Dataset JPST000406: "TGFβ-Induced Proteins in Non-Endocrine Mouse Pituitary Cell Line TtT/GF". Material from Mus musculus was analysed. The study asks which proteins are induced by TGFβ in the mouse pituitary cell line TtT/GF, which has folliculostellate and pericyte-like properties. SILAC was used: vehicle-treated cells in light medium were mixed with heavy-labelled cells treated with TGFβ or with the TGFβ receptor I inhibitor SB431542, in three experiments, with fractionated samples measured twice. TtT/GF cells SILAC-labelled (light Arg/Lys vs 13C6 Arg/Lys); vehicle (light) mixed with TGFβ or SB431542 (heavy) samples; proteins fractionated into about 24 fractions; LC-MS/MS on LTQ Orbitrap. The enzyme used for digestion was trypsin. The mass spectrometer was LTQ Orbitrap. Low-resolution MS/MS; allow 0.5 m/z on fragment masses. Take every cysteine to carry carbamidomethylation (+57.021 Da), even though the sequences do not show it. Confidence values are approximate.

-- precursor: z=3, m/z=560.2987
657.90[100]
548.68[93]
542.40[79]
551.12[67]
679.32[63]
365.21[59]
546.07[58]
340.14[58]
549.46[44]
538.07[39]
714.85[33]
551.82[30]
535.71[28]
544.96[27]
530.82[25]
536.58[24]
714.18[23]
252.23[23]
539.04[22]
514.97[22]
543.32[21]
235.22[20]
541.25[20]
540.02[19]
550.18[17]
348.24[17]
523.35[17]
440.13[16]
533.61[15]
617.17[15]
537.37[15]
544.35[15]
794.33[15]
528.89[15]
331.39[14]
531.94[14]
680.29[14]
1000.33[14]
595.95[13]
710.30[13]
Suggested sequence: NHLPVPNLDPHTYR[Label:13C(6)] (0.70)
Observed mass: 1677.874 Da
Fragment assignments:
679.32,y5+
340.14,y5++
794.33,y6+
657.90,y11++
714.85,y12++
252.23,b2+
365.21,b3+
1000.33,b9+
348.24,b3-NH3+
680.29,y5+ M+1